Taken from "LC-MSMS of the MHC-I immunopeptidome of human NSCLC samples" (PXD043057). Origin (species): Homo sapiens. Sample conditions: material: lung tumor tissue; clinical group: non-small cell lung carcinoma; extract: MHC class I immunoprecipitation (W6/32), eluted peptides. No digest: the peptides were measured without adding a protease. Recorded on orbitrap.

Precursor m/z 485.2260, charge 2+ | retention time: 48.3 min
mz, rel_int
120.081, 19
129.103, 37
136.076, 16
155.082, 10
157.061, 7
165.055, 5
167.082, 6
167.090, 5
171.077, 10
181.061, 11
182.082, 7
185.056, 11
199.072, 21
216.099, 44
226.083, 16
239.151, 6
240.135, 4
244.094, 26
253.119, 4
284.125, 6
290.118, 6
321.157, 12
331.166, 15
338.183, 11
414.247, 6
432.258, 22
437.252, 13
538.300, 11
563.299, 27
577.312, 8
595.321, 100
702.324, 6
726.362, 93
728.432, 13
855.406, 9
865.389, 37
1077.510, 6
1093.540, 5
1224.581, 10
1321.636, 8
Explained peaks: 182.08 [y1 +Y], 338.18 [y2 +R], 437.25 [y3 +V], 538.30 [y4 +T], 595.32 [y5 +G], 726.36 [y6 +M], 855.41 [y7 +E], 244.09 [b2 +NE], 321.16 [y2-NH3], 577.31 [y5-H2O], 226.08 [b2-H2O], 216.10 [a2], 290.12 [MGT internal], 414.25 [GTVR internal], 136.08 [Y immonium]
Best match: NEMGTVRY
How sure: 0.99
Modifications: none; Elemental formula: C40H64N12O14S; Monoisotopic mass: 968.4386 Da; Mass error: -1.2 ppm; Protein's organism: Homo sapiens; Neutral mass: 968.437 Da; Order taken from the database: none